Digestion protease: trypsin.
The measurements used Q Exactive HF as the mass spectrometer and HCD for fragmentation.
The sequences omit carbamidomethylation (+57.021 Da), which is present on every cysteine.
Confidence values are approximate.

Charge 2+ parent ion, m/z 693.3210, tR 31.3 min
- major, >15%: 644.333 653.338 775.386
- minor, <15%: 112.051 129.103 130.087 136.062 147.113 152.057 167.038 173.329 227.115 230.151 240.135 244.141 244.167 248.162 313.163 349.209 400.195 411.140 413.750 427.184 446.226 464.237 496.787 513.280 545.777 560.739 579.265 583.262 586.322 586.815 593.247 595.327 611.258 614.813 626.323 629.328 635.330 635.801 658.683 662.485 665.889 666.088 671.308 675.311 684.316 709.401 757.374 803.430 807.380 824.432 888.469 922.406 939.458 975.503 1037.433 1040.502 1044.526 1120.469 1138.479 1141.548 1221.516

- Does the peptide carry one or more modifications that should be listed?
  Yes, it bears phosphorylation on S3.

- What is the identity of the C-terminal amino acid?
  Lysine, written K.

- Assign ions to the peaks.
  [(147.113, "y1"), (248.162, "y2"), (349.209, "y3"), (464.237, "y4"), (579.265, "y5"), (775.386, "y7"), (888.469, "y8"), (975.503, "y9"), (244.141, "b2"), (411.140, "b3"), (611.258, "b5"), (807.380, "b7"), (922.406, "b8"), (1037.433, "b9"), (1138.479, "b10"), (129.103, "y1-H2O"), (130.087, "y1-NH3"), (230.151, "y2-H2O"), (446.226, "y4-H2O"), (757.374, "y7-H2O"), (1044.526, "y10-H3PO4"), (227.115, "b2-NH3"), (313.163, "b3-H3PO4"), (400.195, "b4-H3PO4"), (513.280, "b5-H3PO4"), (593.247, "b5-H2O"), (709.401, "b7-H3PO4"), (824.432, "b8-H3PO4"), (939.458, "b9-H3PO4"), (1040.502, "b10-H3PO4"), (1120.469, "b10-H2O"), (560.739, "b10-H2O++"), (1141.548, "b11-H3PO4"), (1221.516, "b11-H2O"), (583.262, "a5"), (644.333, "precursor-H3PO4++"), (684.316, "precursor-H2O++"), (427.184, "internal PVDD")]

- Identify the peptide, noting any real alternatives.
  SRS(ph)SLPVDDTTK 99%